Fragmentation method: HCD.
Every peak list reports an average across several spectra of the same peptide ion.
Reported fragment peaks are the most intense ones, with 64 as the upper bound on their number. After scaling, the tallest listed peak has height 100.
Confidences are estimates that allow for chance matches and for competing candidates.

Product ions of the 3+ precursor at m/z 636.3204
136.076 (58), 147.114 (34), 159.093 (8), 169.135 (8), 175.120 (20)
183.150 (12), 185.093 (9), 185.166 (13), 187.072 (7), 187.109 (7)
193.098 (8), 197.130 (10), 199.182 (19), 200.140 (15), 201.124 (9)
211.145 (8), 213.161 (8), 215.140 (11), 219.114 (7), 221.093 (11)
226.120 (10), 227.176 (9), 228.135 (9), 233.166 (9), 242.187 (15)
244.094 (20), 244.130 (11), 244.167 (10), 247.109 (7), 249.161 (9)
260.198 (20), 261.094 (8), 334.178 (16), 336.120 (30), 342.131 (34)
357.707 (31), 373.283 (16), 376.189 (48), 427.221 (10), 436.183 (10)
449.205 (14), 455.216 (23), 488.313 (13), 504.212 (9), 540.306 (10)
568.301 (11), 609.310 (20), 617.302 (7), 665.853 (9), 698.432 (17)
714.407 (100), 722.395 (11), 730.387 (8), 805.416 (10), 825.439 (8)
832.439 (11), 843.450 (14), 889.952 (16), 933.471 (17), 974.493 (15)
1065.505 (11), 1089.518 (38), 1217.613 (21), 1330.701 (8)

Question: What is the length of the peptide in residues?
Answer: Length: 17 residues.

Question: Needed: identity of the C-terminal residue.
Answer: K, that is, lysine.

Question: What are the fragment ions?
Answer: 147.114 -> y1 +K, 260.198 -> y2 +L, 373.283 -> y3 +L, 488.313 -> y4 +D, 714.407 -> y6 +PE, 357.707 -> y6++, 843.450 -> y7 +E, 974.493 -> y8 +M, 1089.518 -> y9 +D, 1217.613 -> y10 +K, 609.310 -> y10++, 1330.701 -> y11 +L, 665.853 -> y11++, 722.395 -> y12++ +L, 832.439 -> y14++ +GY, 889.952 -> y15++ +D, 244.094 -> b3 +GAD, 933.471 -> b9, 242.187 -> y2-H2O, 825.439 -> y7-H2O, 187.072 -> int AD, 193.098 -> int GY-CO, 199.182 -> int LL-CO, 221.093 -> int GY, 227.176 -> int LL, 244.130 -> int KD, 261.094 -> int ME, 334.178 -> int GYL, 336.120 -> int DGY, 342.131 -> int PED, 449.205 -> int DGYL, 455.216 -> int PEDL, 504.212 -> int KDME, 568.301 -> int PEDLL, 136.076 -> imm(Y)

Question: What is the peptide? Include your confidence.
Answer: GADGYLLKDMEPEDLLK
Certainty: secure

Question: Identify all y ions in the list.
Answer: y1, y2, y3, y4, y6, y7, y8, y9, y10, y11, y12, y14 and y15.

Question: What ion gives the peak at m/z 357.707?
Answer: The m/z 357.707 peak is y6++, meaning the last 6 residues (PEDLLK), charge 2+.